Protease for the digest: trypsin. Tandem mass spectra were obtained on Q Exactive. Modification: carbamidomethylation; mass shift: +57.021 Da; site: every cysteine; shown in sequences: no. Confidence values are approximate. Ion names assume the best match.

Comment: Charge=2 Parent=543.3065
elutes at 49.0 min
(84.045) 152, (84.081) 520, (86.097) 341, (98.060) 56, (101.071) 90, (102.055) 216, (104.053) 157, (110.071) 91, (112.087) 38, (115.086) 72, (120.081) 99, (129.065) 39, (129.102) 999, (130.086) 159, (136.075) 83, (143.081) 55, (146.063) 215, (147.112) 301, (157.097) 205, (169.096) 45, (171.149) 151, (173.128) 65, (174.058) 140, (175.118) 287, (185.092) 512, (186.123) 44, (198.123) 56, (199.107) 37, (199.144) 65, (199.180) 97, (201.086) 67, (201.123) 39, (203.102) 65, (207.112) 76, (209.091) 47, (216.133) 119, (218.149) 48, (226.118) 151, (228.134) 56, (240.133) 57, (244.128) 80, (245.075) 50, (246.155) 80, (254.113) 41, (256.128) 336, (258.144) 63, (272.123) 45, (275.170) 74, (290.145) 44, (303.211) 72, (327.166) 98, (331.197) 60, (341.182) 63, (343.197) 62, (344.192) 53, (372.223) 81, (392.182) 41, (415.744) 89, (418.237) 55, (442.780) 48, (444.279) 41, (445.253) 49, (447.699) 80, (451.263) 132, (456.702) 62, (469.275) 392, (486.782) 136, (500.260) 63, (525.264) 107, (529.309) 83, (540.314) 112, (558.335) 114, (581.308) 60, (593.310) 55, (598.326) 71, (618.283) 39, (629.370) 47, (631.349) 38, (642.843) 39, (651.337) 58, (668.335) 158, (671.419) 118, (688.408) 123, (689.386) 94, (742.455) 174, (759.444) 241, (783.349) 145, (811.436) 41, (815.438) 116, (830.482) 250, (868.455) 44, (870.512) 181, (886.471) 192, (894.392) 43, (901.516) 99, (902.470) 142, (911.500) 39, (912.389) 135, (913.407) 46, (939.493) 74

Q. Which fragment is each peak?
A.
immonium K-NH3: 84.081
immonium L/I: 86.097
immonium R-NH3: 112.087
y1-H2O: 129.102
y1-NH3: 130.086
y1: 147.112
a2: 157.097
b2: 185.092
y2-NH3: 201.123
y2: 218.149
a3: 228.134
b3: 256.128
y3-NH3: 258.144
y3: 275.170
b4: 327.166
y9++: 415.744
y10++: 451.263
y11++: 486.782
y7: 688.408
y8: 759.444
b9: 811.436
y9: 830.482
b10: 868.455
y10: 901.516
a11: 911.500
b11: 939.493

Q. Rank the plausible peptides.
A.
1. [Acetyl]-AAAAASRGIGAK [0.99]
Likely co-fragmented peptide: SPSFQAPPQK [z=2] - b3 272.123, y3 372.223, y4 469.275, y5 540.314, b6 618.283, y7 815.438, y8 902.470